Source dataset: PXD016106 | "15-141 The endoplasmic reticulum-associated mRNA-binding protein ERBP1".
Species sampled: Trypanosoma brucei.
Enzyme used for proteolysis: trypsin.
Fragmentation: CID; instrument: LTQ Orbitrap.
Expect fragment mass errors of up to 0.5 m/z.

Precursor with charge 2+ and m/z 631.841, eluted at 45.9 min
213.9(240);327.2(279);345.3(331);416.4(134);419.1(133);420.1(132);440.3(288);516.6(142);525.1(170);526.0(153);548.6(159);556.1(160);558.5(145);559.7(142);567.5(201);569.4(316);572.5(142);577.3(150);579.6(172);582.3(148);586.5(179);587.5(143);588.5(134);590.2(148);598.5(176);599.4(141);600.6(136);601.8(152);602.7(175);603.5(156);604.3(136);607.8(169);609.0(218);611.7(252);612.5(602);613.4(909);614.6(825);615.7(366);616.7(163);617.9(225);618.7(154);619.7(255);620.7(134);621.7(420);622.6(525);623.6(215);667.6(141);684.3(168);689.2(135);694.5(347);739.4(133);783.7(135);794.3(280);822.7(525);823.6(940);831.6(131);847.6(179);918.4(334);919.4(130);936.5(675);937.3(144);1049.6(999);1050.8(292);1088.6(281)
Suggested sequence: NVLLEDYAGLR - very strong, 99%
Mods: none; Molecular formula: C56H91N15O18; Monoisotopic mass: 1261.6667 Da; Explained intensity: 36%; Protein match: Retrotransposon hot spot (RHS) protein, putative (3B10.5, Q584N8); Protein positions: 65-75; Organism: Trypanosoma brucei; Measured neutral mass: 1261.667 Da; Order not shown by the fragments: N1-V2, G9-L10
Marked peaks: 345.3 y3, 694.5 y6, 823.6 y7, 936.5 y8, 1049.6 y9, 327.2 b3, 440.3 b4, 569.4 b5, 684.3 b6, 847.6 b7, 918.4 b8, 1088.6 b10, 622.6 p-H2O++, 937.3 y8 isotope, 1050.8 y9 isotope